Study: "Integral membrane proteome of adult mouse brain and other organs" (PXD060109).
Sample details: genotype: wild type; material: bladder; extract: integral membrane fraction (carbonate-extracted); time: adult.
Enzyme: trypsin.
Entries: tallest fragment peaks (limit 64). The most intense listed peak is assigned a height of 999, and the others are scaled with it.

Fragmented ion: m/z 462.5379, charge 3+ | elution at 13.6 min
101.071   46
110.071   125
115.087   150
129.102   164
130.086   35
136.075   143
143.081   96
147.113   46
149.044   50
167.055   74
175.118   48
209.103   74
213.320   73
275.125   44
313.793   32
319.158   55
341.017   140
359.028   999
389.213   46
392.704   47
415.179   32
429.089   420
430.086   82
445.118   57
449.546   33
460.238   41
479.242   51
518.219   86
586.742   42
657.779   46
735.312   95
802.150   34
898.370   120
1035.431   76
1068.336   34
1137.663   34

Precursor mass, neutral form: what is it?
1384.592 Da = 3 × (m/z − 1.00728).

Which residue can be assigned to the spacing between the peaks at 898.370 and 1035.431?
That is a gap of 137.061, so it matches histidine (H) (residue mass 137.059).

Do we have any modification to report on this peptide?
Yes, the peptide carries carbamidomethylation on C10 and carbamidomethylation on D11.

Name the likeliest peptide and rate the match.
AAAHHYGAQC(cam)D(cam)K (probable, 90%)

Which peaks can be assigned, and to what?
- 101.071: imm Q
- 110.071: imm H
- 115.087: a2
- 129.102: y1-H2O
- 130.086: y1-NH3
- 136.075: imm Y
- 143.081: b2
- 147.113: y1
- 319.158: y2
- 415.179: y10^3
- 518.219: y8^2
- 586.742: y9^2
- 657.779: y11^2
- 735.312: y6
- 898.370: y7
- 1035.431: y8